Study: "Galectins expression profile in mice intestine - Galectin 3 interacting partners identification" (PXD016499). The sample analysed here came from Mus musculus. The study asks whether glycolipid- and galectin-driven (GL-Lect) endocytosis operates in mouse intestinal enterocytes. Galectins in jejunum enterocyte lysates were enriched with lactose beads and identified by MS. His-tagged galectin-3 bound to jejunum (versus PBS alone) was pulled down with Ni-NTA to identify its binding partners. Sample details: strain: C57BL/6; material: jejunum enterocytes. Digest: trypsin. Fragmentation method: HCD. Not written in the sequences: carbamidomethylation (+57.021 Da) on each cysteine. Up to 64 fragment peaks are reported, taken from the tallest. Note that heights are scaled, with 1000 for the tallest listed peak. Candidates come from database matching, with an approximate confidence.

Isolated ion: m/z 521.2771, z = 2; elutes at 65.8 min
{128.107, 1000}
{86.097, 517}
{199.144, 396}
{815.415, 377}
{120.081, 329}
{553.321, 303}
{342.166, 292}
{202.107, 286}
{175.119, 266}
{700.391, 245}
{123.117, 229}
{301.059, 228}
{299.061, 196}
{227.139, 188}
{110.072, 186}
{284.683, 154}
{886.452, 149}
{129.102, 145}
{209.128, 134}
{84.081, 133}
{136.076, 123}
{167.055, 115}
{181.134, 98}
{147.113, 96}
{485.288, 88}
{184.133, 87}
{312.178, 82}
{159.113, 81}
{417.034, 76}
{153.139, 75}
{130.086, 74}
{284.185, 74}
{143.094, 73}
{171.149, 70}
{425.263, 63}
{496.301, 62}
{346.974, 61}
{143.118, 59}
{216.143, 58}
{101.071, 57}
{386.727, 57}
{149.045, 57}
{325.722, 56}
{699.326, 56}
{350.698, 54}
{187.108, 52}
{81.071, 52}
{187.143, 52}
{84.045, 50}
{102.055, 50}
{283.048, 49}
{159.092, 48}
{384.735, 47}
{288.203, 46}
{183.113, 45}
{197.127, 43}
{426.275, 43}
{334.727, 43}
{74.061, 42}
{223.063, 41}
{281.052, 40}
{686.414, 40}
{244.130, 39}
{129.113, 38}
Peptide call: [Acetyl]-LADFGALHR (0.85)
PTMs: acetylation on the N-terminus
Elemental formula: C47H72N14O13
Precursor mass error: -0.7 ppm
Explained intensity: 55%
Protein: Threonine--tRNA ligase, mitochondrial (Tars2, Q3UQ84)
Protein positions: 435-443
Neutral mass: 1040.540 Da
Residues the ladder does not order: none
Annotated peaks: y1 = 175.119, y2 = 312.178, y3 = 425.263, y4 = 496.301, y5 = 553.321, y6 = 700.391, y6^2+ = 350.698, y7 = 815.415, y8 = 886.452, b2 = 227.139, b3 = 342.166, b2-18 = 209.128, a1 = 128.107, a2 = 199.144, L/I immonium = 86.097, H immonium = 110.072, F immonium = 120.081, R immonium = 129.113